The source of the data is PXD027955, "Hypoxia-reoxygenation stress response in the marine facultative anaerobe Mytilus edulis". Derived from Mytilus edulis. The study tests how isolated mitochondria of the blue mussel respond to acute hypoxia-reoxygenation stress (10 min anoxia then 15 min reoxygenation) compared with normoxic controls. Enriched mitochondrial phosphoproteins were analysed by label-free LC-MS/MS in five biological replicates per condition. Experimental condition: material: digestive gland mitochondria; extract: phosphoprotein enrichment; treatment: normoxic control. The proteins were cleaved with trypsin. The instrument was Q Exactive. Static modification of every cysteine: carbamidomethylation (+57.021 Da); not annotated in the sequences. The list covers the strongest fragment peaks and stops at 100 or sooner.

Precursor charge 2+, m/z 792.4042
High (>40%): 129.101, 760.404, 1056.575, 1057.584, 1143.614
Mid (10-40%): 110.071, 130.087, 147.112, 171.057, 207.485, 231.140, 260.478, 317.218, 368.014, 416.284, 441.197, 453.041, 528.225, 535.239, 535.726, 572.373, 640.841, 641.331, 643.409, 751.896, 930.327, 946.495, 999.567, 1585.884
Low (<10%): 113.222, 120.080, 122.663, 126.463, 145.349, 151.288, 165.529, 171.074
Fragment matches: {"y1 +K": 147.112, "y3 +GL": 317.218, "y4 +V": 416.284, "y6 +GV": 572.373, "y7 +A": 643.409, "y10 +PCV": 999.567, "y11 +G": 1056.575, "y12 +S": 1143.614, "y13++ +H": 640.841, "b4": 441.197, "b5 +S": 528.225, "b11++": 535.239, "y1-NH3": 130.087, "a2": 129.101, "prec-CH4SO++": 760.404, "imm H": 110.071, "y11 iso1": 1057.584}
Potential peptides:
1) VGM[Oxidation]HSGPCVAGVVGLK: almost certain
Formula: C67H114N20O20S2; Error: -1.3 ppm; Share of listed intensity explained: 71%; Residues the ladder does not order: V1-M3, P7-V9, G14-L15